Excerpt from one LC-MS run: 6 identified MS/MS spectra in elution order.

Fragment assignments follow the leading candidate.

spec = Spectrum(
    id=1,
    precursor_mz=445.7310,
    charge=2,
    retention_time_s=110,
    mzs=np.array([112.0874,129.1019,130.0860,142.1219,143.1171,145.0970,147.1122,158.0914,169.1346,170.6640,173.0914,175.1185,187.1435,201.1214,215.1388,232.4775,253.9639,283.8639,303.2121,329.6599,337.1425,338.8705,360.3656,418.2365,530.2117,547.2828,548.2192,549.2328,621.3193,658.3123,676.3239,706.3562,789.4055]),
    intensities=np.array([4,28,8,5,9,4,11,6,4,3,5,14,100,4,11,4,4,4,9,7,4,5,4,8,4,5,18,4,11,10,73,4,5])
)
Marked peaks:
immonium R-NH3	112.09
y1-H2O	129.10
y1-NH3	130.09
y1	147.11
a2	187.14
b2	215.14
y2	303.21
y5-H2O++	329.66
y3	418.24
y4	547.28
y5-H2O	658.31
y5	676.32
y6	789.41
Candidates: {"TIEEDRK": "99%"}
Modified residues: none | Error: -3.4 ppm | Backbone bonds with an ion: 6 of 6 | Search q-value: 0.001

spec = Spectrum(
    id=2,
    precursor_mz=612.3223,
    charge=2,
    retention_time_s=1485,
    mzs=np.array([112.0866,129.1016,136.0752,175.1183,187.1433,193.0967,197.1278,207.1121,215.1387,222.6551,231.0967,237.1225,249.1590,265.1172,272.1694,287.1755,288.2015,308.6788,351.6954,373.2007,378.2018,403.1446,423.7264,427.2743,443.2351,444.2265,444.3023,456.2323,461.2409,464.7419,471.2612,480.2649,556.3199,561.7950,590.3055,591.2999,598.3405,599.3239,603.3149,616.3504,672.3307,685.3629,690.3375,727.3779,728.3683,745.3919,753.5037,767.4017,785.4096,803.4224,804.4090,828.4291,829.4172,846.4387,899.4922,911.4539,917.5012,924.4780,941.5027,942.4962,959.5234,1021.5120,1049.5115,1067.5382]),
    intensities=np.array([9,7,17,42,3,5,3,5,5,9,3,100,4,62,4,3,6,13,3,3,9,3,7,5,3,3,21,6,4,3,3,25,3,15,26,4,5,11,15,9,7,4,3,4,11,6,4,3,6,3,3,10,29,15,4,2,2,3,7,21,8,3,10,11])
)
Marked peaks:
immonium R-NH3	112.09
immonium Y	136.08
y1	175.12
int LT-CO	187.14
int LT-H2O	197.13
int LT	215.14
int TE	231.10
a2	237.12
b2	265.12
y5++	308.68
y6++	373.20
b3	378.20
int TEGD	403.14
y7++	423.73
y3-NH3	427.27
y3	444.30
b4-H2O	461.24
y8-H2O++	471.26
y8++	480.26
y9++	561.80
y5-H2O	598.34
y5-NH3	599.32
precursor-H2O++	603.31
y5	616.35
y6-H2O	727.38
y6-NH3	728.37
y6	745.39
y7-H2O	828.43
y7-NH3	829.42
y7	846.44
y8-NH3	942.50
y8	959.52
Candidates: {"TYLTEGDLRR": "99%"}
Modified residues: none | Error: -0.5 ppm | Backbone bonds with an ion: 7 of 9 | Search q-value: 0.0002

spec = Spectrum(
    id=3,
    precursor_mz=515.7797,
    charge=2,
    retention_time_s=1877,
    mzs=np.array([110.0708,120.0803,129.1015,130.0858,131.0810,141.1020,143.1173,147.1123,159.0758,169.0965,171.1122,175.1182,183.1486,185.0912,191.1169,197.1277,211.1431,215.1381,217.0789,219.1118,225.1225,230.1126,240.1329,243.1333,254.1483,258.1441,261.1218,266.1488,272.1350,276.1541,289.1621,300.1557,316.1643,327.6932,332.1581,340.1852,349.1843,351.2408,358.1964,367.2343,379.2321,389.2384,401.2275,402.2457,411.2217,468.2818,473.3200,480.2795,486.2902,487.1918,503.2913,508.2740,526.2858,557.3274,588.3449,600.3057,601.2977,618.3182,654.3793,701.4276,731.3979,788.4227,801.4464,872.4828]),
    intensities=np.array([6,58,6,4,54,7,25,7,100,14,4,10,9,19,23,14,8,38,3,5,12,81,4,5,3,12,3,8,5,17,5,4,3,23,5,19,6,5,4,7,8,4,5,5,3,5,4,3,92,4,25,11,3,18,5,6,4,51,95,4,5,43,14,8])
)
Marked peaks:
y1	175.12
a2	215.14
b2-H2O	225.12
b2	243.13
y2-NH3	272.14
y2	289.16
b3	300.16
y3	402.25
y4	503.29
y5-H2O	600.31
y5-NH3	601.30
y5	618.32
y6	731.40
y7	788.42
Candidates: {"ELGIDTLNR": "99%"}
Modified residues: none | Error: -0.6 ppm | Backbone bonds with an ion: 7 of 8 | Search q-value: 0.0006

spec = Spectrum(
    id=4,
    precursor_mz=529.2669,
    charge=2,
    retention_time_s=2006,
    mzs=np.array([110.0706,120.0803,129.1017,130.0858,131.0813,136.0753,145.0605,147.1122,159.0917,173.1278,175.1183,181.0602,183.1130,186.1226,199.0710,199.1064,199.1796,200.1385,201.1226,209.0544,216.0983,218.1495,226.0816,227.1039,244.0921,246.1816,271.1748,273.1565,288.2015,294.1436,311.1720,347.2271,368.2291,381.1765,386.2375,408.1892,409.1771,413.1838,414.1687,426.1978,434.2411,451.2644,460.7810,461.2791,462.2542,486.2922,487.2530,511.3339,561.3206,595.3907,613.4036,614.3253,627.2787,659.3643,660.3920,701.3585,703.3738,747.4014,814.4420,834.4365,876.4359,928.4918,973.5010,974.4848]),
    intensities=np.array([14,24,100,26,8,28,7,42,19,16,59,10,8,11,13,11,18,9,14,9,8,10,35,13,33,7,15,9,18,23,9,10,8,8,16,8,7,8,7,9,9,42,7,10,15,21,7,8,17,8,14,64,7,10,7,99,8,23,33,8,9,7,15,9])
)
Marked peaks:
immonium Y	136.08
y1	175.12
a2	216.10
b2-H2O	226.08
b2	244.09
y2-NH3	271.17
y2	288.20
b4-H2O	426.20
y3-NH3	434.24
y3	451.26
y4	614.33
y5	701.36
y6	814.44
y7	928.49
Candidates: {"ENLSYYIR": "99%"}
Modified residues: none | Error: -4.5 ppm | Backbone bonds with an ion: 7 of 7 | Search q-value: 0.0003
Probable second peptide in the scan: SGKLKVPEWVDTVK/3 at m/z 529.30, with b2 145.06, y1 147.11, y2 246.18, b3 273.16, y3 347.23, b4 386.24, y4 462.25, y5 561.32, b6 613.40, y6 747.40, y8 973.50

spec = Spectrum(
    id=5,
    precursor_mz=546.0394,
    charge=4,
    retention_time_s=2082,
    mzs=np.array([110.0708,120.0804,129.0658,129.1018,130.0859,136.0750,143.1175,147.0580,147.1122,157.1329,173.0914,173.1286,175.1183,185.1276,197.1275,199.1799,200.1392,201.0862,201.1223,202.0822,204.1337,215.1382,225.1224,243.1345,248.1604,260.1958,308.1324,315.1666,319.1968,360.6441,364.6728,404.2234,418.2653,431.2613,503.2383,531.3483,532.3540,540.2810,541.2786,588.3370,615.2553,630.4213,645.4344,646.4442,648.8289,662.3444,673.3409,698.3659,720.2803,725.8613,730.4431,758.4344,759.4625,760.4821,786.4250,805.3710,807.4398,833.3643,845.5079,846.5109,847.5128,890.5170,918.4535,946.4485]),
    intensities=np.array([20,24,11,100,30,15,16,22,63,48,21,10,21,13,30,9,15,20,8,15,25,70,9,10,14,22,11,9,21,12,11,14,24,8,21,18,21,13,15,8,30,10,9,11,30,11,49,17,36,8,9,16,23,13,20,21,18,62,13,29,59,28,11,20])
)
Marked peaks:
immonium H	110.07
y1-H2O	129.10
y1-NH3	130.09
a1	147.06
y1	147.11
y2	204.13
y4	431.26
b4	503.24
y12++	648.83
b6	673.34
y13++	698.37
y7	730.44
a7	758.43
b7	786.43
Candidates: {"C[+71.0371]RATIGIVGNEEHSLVNIGK": "90%"}

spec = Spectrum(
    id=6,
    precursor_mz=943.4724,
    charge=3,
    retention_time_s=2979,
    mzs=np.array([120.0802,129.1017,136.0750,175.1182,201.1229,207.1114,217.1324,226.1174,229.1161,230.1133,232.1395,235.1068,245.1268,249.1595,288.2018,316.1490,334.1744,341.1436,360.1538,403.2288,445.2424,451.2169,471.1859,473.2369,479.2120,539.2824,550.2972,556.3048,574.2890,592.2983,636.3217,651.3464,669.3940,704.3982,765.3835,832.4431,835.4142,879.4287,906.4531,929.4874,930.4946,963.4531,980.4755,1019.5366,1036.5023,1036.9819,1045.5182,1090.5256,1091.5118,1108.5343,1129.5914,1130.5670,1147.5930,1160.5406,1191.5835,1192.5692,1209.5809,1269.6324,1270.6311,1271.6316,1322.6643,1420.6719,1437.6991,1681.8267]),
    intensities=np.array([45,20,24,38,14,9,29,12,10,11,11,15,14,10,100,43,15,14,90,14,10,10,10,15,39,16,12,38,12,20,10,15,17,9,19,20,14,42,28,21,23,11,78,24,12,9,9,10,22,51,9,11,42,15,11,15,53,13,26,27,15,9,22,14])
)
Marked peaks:
immonium F	120.08
immonium Y	136.08
y1	175.12
int DI-CO	201.12
int PF-CO	217.13
int QP	226.12
int DI	229.12
int TQ	230.11
int PF	245.13
y2	288.20
b3	316.15
int PFD	360.15
y3	403.23
a4	451.22
int PFDL	473.24
b4	479.21
y4	550.30
b5-H2O	574.29
b5	592.30
y5	651.35
y6	765.38
b7	835.41
y7	879.43
b8	906.45
y8-NH3	963.45
y8	980.48
b9	1019.54
y9-H2O	1090.53
y9-NH3	1091.51
y9	1108.53
b10-H2O	1129.59
b10-NH3	1130.57
b10	1147.59
y10	1209.58
y11	1322.66
y12-NH3	1420.67
y12	1437.70
Candidates: {"SDIYIKDALQPFDLTQTNNTFDIR": "98%"}
Modified residues: none | Error: -2.6 ppm | Backbone bonds with an ion: 19 of 23 | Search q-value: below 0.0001

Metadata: Enzyme: trypsin. Instrument used: Orbitrap Exploris 480. Fragmentation used: HCD.